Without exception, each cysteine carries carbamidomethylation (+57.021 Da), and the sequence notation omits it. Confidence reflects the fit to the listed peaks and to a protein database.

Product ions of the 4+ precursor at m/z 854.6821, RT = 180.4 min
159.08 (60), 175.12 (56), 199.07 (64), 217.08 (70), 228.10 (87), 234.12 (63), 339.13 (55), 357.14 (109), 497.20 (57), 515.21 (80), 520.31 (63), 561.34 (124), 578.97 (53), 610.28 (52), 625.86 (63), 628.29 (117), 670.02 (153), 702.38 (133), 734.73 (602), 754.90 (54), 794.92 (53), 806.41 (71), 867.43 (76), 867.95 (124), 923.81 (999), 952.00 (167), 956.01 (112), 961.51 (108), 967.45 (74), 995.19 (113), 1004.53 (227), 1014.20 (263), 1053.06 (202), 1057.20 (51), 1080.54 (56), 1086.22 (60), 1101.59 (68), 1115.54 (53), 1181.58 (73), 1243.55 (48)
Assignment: ASSEGTIPQVQREEPAPEEEEPLLLQRPER via the M+1 peak (90%)
Modified residues: none
Molecular formula: C145H236N42O53
Calculated mass: 3413.7063 Da
Explained intensity: 56%
From protein: U3 small nucleolar RNA-associated protein 14 homolog A (UTP14A, Q9BVJ6)
Location: 478-507
Neutral mass: 3414.699 Da (M+1 peak)
Residues the ladder does not order: A1-S2, P8-E14, P15-A16, P17-E18, P22-E29
Explained peaks: 159.08 b_2 | 175.12 y_1 | 199.07 int. SE-H2O | 217.08 int. SE | 228.10 b_3-H2O | 357.14 b_4-H2O | 515.21 b_6-H2O | 561.34 y_9++ | 578.97 y_14+++ | 625.86 y_10++ | 628.29 b_7-H2O | 754.90 y_12++ | 867.95 y_14++ | 923.81 y_23+++ | 952.00 y_16++ | 961.51 y_24+++ | 995.19 y_25+++ | 1014.20 y_26+++ | 1057.20 y_27+++ | 1080.54 b_11-H2O | 1086.22 y_28+++

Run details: The sample is from Homo sapiens. The sample: material: cell line; strain: PEO1. Digestion was done with trypsin. Peptide fragmentation: HCD.